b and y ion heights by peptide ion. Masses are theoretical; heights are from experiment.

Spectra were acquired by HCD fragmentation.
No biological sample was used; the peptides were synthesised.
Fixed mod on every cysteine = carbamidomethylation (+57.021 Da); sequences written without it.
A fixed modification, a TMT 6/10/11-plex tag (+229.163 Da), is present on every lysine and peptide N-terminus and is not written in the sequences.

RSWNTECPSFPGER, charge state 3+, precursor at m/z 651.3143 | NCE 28
```
175.119(48) [y1]
193.639(4) [b1++]
229.622(4) [y4++]
237.155(6) [b2++]
303.156(1) [y5++]
304.162(2) [y2]
330.195(2) [b3++]
361.183(3) [y3]
386.271(2) [b1]
387.216(11) [b4++]
395.198(35) [y7++]
437.740(13) [b5++]
458.236(39) [y4]
475.213(20) [y8++]
502.262(81) [b6++]
582.277(100) [b7++]
605.304(12) [y5]
630.803(5) [b8++]
674.319(32) [b9++]
692.336(15) [y6]
747.854(29) [b10++]
773.426(3) [b4]
789.389(73) [y7]
824.891(5) [b12++]
874.473(1) [b5]
889.412(18) [b13++]
949.420(21) [y8]
1003.516(8) [b6]
1078.462(4) [y9]
1163.547(3) [b7]
1179.510(2) [y10]
```

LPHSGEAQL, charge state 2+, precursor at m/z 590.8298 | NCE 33
```
132.102(4) [y1]
260.160(10) [y2]
331.198(4) [y3]
332.703(10) [b4++]
343.254(19) [b1]
361.213(13) [b5++]
425.735(96) [b6++]
440.307(7) [b2]
461.253(100) [b7++]
517.262(7) [y5]
525.282(92) [b8++]
577.366(28) [b3]
664.398(8) [b4]
721.419(6) [b5]
838.405(5) [y8]
850.462(23) [b6]
921.499(22) [b7]
```

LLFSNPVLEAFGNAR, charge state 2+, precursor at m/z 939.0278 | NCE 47
```
175.119(31) [y1]
246.156(9) [y2]
343.254(100) [b1]
360.199(3) [y3]
417.220(8) [y4]
456.338(47) [b2]
564.289(5) [y5]
603.407(17) [b3]
635.326(15) [y6]
690.439(9) [b4]
764.369(3) [y7]
804.482(24) [b5]
877.453(3) [y8]
901.534(2) [b6]
1000.603(1) [b7]
1073.574(6) [y10]
1274.649(2) [y12]
1421.717(1) [y13]
```

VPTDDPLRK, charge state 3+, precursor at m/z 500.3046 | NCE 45
```
266.692(4) [y2++]
323.234(3) [y3++]
329.239(59) [b1]
371.760(100) [y4++]
376.276(34) [y1]
426.291(1) [b2]
429.274(4) [y5++]
527.339(3) [b3]
532.377(1) [y2]
585.838(9) [y8++]
642.366(13) [b4]
742.514(8) [y4]
757.393(19) [b5]
1170.668(2) [y8]
```

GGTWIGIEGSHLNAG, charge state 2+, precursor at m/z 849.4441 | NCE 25
```
374.203(3) [y4]
445.261(4) [b3]
511.262(11) [y5]
631.340(5) [b4]
655.316(9) [y7]
662.846(70) [b11++]
719.388(76) [b12++]
744.424(11) [b5]
776.409(81) [b13++]
784.358(4) [y8]
801.446(5) [b6]
811.928(100) [b14++]
914.530(14) [b7]
954.464(8) [y10]
1043.572(16) [b8]
1100.594(3) [b9]
1187.626(16) [b10]
1324.685(4) [b11]
```

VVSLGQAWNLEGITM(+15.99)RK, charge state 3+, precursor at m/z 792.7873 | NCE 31
```
329.239(100) [b1]
376.276(25) [y1]
428.307(75) [b2]
475.786(75) [y6++]
515.339(25) [b3]
628.423(50) [b4]
813.503(25) [b6]
874.969(25) [y13++]
884.540(50) [b7]
975.027(25) [y15++]
1024.562(50) [y16++]
1079.608(50) [y7]
```

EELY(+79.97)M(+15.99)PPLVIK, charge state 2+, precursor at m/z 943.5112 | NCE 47
```
359.213(54) [b1]
376.276(52) [y1]
488.255(100) [b2]
489.360(33) [y2]
588.428(15) [y3]
601.339(54) [b3]
701.512(3) [y4]
764.408(12) [y10++]
798.565(9) [y5]
844.369(30) [b4]
895.618(9) [y6]
991.405(2) [b5]
```

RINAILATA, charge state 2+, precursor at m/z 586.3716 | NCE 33
```
191.103(37) [y2]
262.140(6) [y3]
342.721(8) [b4++]
375.224(1) [y4]
386.271(3) [b1]
399.263(35) [b5++]
455.805(76) [b6++]
491.324(100) [b7++]
541.848(53) [b8++]
613.398(1) [b3]
684.435(4) [b4]
797.519(13) [b5]
910.604(11) [b6]
981.641(13) [b7]
```

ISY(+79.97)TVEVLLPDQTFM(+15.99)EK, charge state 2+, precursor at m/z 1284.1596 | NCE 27
```
343.254(10) [b1]
376.276(12) [y1]
430.286(3) [b2]
652.354(2) [y3]
673.316(3) [b3]
774.364(5) [b4]
799.422(4) [y4]
873.432(11) [b5]
1002.475(18) [b6]
1028.528(15) [y6]
1101.543(31) [b7]
1113.036(3) [y16++]
1214.627(41) [b8]
1240.608(100) [y8]
1327.711(82) [b9]
1353.692(29) [y9]
1466.776(19) [y10]
1539.791(8) [b11]
1565.845(5) [y11]
1694.887(5) [y12]
```

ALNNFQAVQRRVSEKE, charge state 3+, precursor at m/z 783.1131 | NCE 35
```
148.060(7) [y1]
301.207(71) [b1]
414.291(31) [b2]
488.785(10) [y6++]
505.318(42) [y2]
528.334(20) [b3]
566.835(11) [y7++]
630.865(5) [y8++]
634.361(7) [y3]
642.377(33) [b4]
686.388(9) [b10++]
715.917(5) [y10++]
721.393(29) [y4]
764.439(11) [b11++]
779.947(8) [y11++]
789.446(22) [b5]
820.461(25) [y5]
853.481(13) [y12++]
857.489(9) [b13++]
910.502(9) [y13++]
917.504(17) [b6]
922.010(17) [b14++]
967.524(16) [y14++]
976.562(10) [y6]
988.541(14) [b7]
1024.066(30) [y15++]
1087.610(100) [b8]
```